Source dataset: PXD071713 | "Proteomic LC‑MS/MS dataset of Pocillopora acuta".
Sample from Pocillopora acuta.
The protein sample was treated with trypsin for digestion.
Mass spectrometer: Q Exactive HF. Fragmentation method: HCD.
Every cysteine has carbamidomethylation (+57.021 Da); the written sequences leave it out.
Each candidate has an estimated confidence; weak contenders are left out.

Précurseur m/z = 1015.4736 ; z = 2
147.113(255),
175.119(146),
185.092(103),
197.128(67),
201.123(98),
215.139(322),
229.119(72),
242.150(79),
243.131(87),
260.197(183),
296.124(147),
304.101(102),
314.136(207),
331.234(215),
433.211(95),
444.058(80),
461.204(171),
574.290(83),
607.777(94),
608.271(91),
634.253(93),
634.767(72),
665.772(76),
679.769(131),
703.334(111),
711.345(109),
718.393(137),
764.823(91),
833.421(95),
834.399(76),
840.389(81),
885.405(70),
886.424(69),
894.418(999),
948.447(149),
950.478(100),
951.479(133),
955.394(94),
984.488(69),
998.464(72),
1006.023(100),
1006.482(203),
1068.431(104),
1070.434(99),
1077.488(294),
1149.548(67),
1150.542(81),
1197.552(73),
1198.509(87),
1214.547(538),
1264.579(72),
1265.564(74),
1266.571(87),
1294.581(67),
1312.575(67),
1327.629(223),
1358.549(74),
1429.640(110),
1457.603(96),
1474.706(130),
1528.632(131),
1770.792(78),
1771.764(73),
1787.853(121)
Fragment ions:
147.11: y(1)
260.20: y(2)
331.23: y(3)
718.39: y(6)
833.42: y(7)
948.45: y(8)
1077.49: y(9)
1214.55: y(10)
607.78: y(10)^2
1327.63: y(11)
1474.71: y(12)
894.42: y(15)^2
243.13: b(2)
703.33: b(6)
1197.55: b(10)
1312.58: b(11)
885.41: y(15)-H2O^2
215.14: a(2)
1006.48: precursor-H2O^2
185.09: int. PS
296.12: int. PSE-H2O
314.14: int. PSE
461.20: int. PSEF
574.29: int. PSEFL
711.35: int. PSEFLH
Candidates: {"EIPSEFLHEDDQCVAIK": "high"}
Chemical formula: C88H136N22O31S; Calculated mass: 2028.9463 Da; Precursor error: -6.7 ppm; Precursor neutral mass: 2028.933 Da